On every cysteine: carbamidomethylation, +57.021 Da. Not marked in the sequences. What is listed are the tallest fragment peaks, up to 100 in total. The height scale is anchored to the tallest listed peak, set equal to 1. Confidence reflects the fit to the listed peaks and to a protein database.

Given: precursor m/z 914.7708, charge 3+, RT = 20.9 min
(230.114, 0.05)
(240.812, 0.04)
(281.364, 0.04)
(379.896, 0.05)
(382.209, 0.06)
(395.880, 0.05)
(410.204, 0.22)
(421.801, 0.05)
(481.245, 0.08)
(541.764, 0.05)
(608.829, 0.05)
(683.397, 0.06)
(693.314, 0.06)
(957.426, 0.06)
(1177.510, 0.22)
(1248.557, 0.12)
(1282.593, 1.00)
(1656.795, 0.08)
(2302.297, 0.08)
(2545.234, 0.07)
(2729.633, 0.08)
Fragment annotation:
957.426 y8
1177.510 y10 +GY
1248.557 y11 +A
541.764 b9++
1282.593 b11 +AE
Assignment: TPFDLLEHEAEIVAGYCTEYSGLK
Estimated confidence: 60%
Neutral mass: 2741.291 Da

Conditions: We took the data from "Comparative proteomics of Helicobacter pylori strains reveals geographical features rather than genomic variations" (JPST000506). Sample details: organism: Helicobacter pylori. Digestion of the proteins employed trypsin.